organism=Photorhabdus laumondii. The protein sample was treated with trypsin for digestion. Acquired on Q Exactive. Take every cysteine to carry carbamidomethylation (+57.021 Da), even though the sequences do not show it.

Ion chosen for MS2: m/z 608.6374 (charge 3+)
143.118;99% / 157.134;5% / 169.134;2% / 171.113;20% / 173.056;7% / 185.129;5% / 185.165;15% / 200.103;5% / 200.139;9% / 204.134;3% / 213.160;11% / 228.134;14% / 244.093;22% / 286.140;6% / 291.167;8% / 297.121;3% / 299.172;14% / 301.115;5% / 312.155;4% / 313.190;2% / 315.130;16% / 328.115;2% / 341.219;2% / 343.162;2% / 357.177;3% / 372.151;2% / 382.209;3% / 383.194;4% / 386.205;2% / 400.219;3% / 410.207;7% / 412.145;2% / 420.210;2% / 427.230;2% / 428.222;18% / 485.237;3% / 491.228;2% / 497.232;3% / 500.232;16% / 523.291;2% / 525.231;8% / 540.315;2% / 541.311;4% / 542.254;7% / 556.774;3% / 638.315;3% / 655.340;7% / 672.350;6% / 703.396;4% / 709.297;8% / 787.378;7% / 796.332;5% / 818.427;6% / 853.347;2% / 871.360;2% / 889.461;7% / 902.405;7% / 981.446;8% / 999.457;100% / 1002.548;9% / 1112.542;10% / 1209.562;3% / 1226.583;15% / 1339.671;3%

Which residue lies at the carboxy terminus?
K, lysine.

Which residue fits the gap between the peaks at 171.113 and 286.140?
Spacing 115.027 -> aspartate (D), residue mass 115.027.

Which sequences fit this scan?
  GIDGAALNIPDDMLHSGK | almost certain

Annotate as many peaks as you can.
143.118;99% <a2> / 157.134;5% <int. AL-CO> / 169.134;2% <unknown> / 171.113;20% <b2> / 173.056;7% <int. DG> / 185.129;5% <int. AL> / 185.165;15% <unknown> / 200.103;5% <int. GAA> / 200.139;9% <int. LN-CO> / 204.134;3% <y2> / 213.160;11% <unknown> / 228.134;14% <int. LN> / 244.093;22% <int. DGA> / 286.140;6% <b3> / 291.167;8% <y3> / 297.121;3% <unknown> / 299.172;14% <int. ALN> / 301.115;5% <unknown> / 312.155;4% <unknown> / 313.190;2% <int. GAAL> / 315.130;16% <int. DGAA> / 328.115;2% <int. PDD> / 341.219;2% <int. LNI> / 343.162;2% <b4> / 357.177;3% <int. IDGA> / 372.151;2% <unknown> / 382.209;3% <unknown> / 383.194;4% <unknown> / 386.205;2% <unknown> / 400.219;3% <unknown> / 410.207;7% <unknown> / 412.145;2% <unknown> / 420.210;2% <unknown> / 427.230;2% <unknown> / 428.222;18% <y4> / 485.237;3% <b6> / 491.228;2% <y9-H2O²⁺> / 497.232;3% <unknown> / 500.232;16% <y9²⁺> / 523.291;2% <unknown> / 525.231;8% <unknown> / 540.315;2% <unknown> / 541.311;4% <y5> / 542.254;7% <unknown> / 556.774;3% <y10²⁺> / 638.315;3% <unknown> / 655.340;7% <unknown> / 672.350;6% <y6> / 703.396;4% <unknown> / 709.297;8% <int. PDDMLH> / 787.378;7% <y7> / 796.332;5% <unknown> / 818.427;6% <unknown> / 853.347;2% <unknown> / 871.360;2% <unknown> / 889.461;7% <unknown> / 902.405;7% <y8> / 981.446;8% <y9-H2O> / 999.457;100% <y9> / 1002.548;9% <unknown> / 1112.542;10% <y10> / 1209.562;3% <y11-NH3> / 1226.583;15% <y11> / 1339.671;3% <y12>
Another precursor seems to contribute: LVLADGLIDASK (2+), giving b2 (213.160); y4 (420.210); y7 (703.396); y8 (818.427); y9 (889.461); y10 (1002.548)